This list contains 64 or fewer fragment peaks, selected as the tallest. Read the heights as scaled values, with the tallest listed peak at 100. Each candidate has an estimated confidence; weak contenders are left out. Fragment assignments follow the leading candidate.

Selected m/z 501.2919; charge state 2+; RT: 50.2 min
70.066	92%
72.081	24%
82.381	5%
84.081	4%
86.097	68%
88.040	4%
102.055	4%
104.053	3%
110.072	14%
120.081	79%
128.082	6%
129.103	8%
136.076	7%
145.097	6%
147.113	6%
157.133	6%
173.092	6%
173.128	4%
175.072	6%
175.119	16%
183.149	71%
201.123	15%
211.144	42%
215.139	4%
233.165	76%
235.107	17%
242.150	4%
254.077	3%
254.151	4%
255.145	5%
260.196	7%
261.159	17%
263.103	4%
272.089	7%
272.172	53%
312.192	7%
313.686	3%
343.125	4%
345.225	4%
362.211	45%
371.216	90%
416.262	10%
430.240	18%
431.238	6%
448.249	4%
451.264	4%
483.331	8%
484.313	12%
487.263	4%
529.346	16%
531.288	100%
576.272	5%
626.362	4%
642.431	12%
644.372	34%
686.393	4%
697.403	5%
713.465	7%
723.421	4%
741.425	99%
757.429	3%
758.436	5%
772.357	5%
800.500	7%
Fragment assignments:
ion	m/z
y5	531.288
y7	741.425
imm(P)	70.066
y7^2	371.216
imm(F)	120.081
a2	233.165
internal-LP-28	183.149
imm(L/I)	86.097
y2	272.172
y7-18^2	362.211
internal-LP	211.144
y6	644.372
y4	430.240
b2	261.159
y1	175.119
internal-PLT	312.192
y2-17	255.145
y7-18	723.421
y6-18	626.362
internal-LT	215.139
y6-18^2	313.686
Best hit: FLPLTGTPR 0.99
PTMs: none | Elemental formula: C47H76N12O12 | Monoisotopic mass: 1000.5706 Da | Explained intensity: 76% | Backbone bonds with an ion: 6 of 8 | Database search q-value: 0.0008 | Protein match: Transcriptional regulator, LysR family (Pden_3454, A1B7N1) | Location: 355-363 | Species: Paracoccus denitrificans | Observed mass: 1000.569 Da | Order taken from the database: F1-L2, G6-T7

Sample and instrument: Origin (species): Paracoccus denitrificans SD1. Recorded for this sample: material: cells. The proteins underwent trypsin digestion. For these measurements the instrument was Orbitrap Exploris 480 and fragmentation was done by HCD.